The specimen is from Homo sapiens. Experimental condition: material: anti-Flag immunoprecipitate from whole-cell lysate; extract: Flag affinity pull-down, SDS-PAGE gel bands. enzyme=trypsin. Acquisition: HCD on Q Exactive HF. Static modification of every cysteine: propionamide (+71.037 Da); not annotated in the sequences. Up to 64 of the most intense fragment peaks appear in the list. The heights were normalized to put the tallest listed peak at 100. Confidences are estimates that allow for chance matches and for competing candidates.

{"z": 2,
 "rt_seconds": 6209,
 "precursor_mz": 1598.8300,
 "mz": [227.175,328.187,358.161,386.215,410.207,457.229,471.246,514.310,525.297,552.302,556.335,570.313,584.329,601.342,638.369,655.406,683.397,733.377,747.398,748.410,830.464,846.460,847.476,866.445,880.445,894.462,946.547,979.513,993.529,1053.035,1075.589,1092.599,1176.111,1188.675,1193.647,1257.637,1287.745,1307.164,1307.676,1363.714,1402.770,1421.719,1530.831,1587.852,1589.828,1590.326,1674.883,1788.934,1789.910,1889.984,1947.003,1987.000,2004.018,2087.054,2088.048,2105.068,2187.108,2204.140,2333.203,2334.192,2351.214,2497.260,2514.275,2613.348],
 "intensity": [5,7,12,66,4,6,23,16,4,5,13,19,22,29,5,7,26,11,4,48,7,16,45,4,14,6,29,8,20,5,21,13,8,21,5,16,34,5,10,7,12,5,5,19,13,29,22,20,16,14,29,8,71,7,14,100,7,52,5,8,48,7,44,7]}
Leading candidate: LLEDLVYFVTGGTNSGQDVLEVVFSKPNR, 0.99
Precursor error: +0.1 ppm | Share of listed intensity explained: 91% | Bonds covered: 24 of 28 | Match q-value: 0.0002 | Protein match: Inositol 1,4,5-trisphosphate-gated calcium channel ITPR1 (ITPR1, Q14643) | Protein's organism: Homo sapiens | Observed mass: 3195.645 Da | Residues whose order the peaks leave open: E3-D4, P27-R29
Marked peaks: 386.215 -> y3+, 514.310 -> y4+, 601.342 -> y5+, 748.410 -> y6+, 847.476 -> y7+, 946.547 -> y8+, 1075.589 -> y9+, 1188.675 -> y10+, 1287.745 -> y11+, 1402.770 -> y12+, 1530.831 -> y13+, 1587.852 -> y14+, 1674.883 -> y15+, 1788.934 -> y16+, 1889.984 -> y17+, 1947.003 -> y18+, 2004.018 -> y19+, 2105.068 -> y20+, 1053.035 -> y20++, 2204.140 -> y21+, 2351.214 -> y22+, 1176.111 -> y22++, 2514.275 -> y23+, 1257.637 -> y23++, 2613.348 -> y24+, 1307.164 -> y24++, 1363.714 -> y25++, 227.175 -> b2+, 471.246 -> b4+, 584.329 -> b5+, 683.397 -> b6+, 846.460 -> b7+, 993.529 -> b8+, 1092.599 -> b9+, 1193.647 -> b10+, 1987.000 -> y19-NH3+, 2087.054 -> y20-H2O+, 2088.048 -> y20-NH3+, 2187.108 -> y21-NH3+, 2333.203 -> y22-H2O+, 2334.192 -> y22-NH3+, 2497.260 -> y23-NH3+, 556.335 -> a5+, 655.406 -> a6+, 1589.828 -> precursor-H2O++, 1590.326 -> precursor-NH3++, 328.187 -> DLV internal, 358.161 -> LED internal, 410.207 -> VYF internal, 457.229 -> EDLV internal, 1307.676 -> y24++ isotope